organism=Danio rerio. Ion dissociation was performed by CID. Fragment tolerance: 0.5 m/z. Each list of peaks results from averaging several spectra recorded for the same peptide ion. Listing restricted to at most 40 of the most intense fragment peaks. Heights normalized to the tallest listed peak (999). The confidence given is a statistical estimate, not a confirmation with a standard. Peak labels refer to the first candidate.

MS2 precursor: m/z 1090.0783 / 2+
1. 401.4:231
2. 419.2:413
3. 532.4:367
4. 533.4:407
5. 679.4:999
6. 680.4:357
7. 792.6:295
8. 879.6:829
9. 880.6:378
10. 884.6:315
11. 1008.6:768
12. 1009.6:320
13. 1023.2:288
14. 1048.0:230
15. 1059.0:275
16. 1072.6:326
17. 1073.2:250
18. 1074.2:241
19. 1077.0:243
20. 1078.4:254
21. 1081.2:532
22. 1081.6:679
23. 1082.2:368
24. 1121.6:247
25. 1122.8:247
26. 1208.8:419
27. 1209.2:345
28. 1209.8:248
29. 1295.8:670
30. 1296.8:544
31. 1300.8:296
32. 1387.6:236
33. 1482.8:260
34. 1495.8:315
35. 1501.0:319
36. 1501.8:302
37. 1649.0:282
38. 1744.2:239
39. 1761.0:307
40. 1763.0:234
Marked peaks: y4 at 419.2 | y5 at 532.4 | y6 at 679.4 | y7 at 792.6 | y8 at 879.6 | y9 at 1008.6 | y10 at 1121.6 | y11 at 1208.8 | y12 at 1295.8 | y14 at 1495.8 | b8 at 884.6 | b12 at 1300.8 | b14 at 1501.0 | b16 at 1761.0 | y4-H2O at 401.4 | b14-H2O at 1482.8 | prec-H2O(2+) at 1081.2 | y6 iso1 at 680.4 | y8 iso1 at 880.6 | y9 iso1 at 1009.6 | y12 iso1 at 1296.8 | b14 iso1 at 1501.8
Peptide matches:
1. VIENLDSLSSLESLFLGTNK (very strong, 99%)
Modified residues: none
Formula: C96H159N23O34
Theoretical neutral mass: 2178.1420 Da
Share of listed intensity explained: 64%
Bond coverage: 10 of 19
Protein's organism: Danio rerio